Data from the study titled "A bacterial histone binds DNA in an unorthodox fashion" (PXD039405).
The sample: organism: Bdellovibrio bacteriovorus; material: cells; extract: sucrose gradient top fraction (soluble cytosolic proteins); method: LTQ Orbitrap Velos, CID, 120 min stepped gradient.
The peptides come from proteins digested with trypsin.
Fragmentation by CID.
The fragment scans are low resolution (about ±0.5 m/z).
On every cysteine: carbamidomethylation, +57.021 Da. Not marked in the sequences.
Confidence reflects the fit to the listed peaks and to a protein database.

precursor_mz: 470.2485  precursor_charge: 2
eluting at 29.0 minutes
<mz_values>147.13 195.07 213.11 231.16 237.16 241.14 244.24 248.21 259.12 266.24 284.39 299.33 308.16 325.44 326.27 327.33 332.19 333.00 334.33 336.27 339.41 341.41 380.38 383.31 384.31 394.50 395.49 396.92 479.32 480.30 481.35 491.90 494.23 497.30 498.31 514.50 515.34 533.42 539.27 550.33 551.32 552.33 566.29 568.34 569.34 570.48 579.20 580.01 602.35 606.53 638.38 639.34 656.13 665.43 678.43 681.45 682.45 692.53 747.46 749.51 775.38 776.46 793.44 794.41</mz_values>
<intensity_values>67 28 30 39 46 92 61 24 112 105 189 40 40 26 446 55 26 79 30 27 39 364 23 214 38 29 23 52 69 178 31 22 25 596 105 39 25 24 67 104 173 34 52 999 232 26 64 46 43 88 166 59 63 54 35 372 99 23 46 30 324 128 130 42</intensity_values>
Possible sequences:
- EEIANVHK (very high)
Chemical formula: C40H66N12O14
Calculated monoisotopic mass: 938.4821 Da
Precursor error: +0.3 ppm
Taxon: Bdellovibrio bacteriovorus
Fragment ions: 147.13 [y1], 383.31 [y3], 497.30 [y4], 568.34 [y5], 681.45 [y6], 341.41 [y6 2+], 259.12 [b2], 793.44 [b7], 266.24 [y2-H2O], 479.32 [y4-H2O], 480.30 [y4-NH3], 550.33 [y5-H2O], 551.32 [y5-NH3], 241.14 [b2-H2O], 539.27 [b5-H2O], 638.38 [b6-H2O], 775.38 [b7-H2O], 231.16 [a2], 384.31 [y3 M+1], 481.35 [y4-NH3 M+1], 498.31 [y4 M+1], 552.33 [y5-NH3 M+1], 569.34 [y5 M+1], 682.45 [y6 M+1], 776.46 [b7-H2O M+1], 794.41 [b7 M+1]